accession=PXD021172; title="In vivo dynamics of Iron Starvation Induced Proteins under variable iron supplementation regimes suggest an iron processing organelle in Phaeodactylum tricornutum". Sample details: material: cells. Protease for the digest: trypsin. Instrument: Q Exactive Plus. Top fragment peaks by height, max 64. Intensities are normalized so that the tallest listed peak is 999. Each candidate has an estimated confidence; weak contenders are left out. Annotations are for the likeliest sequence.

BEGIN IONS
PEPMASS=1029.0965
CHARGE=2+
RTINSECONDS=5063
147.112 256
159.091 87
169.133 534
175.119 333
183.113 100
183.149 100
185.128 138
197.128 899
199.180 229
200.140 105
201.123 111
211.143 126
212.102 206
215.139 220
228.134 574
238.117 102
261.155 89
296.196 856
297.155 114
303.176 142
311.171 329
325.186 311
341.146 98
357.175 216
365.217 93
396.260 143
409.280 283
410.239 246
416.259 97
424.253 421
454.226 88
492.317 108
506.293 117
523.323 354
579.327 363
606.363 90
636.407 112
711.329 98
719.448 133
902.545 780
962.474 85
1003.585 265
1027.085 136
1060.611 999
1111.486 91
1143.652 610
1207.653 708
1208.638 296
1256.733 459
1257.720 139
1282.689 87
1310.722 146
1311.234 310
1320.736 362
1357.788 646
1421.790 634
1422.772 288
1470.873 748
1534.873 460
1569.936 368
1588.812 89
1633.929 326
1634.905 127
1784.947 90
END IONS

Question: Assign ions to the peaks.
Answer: {"y_1+ +R": 175.119, "y_3+ +GA": 303.176, "y_4+ +L": 416.259, "y_5+ +Y": 579.327, "y_8+ +PLI": 902.545, "y_9+ +T": 1003.585, "y_10+ +G": 1060.611, "y_11+ +M[+15.9949]": 1207.653, "y_12+ +L": 1320.736, "y_13+ +T": 1421.790, "y_14+ +L": 1534.873, "y_15+ +V": 1633.929, "b_2+ +IN": 228.134, "b_3+ +P": 325.186, "b_4+ +V": 424.253, "b_5+ +V": 523.323, "b_6+ +L": 636.407, "y_11-CH4SO+": 1143.652, "y_12-CH4SO+": 1256.733, "y_13-CH4SO+": 1357.788, "y_14-CH4SO+": 1470.873, "y_15-CH4SO+": 1569.936, "b_5-NH3+": 506.293, "b_7-H2O+": 719.448, "a_2+": 200.140, "a_4+": 396.260, "internal PV-CO": 169.133, "internal PL-CO": 183.149, "internal PV": 197.128, "internal PL": 211.143, "internal NP": 212.102, "internal LT": 215.139, "internal PVV": 296.196, "internal NPV": 311.171, "internal PVVL": 409.280, "internal NPVV": 410.239}

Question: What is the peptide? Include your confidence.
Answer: INPVVLTLM[+15.9949]GTPLIYLGAR
Chance of being right: 0.99

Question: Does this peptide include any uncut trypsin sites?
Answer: Count: 0.

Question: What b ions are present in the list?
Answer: b2, b3, b4, b5 and b6.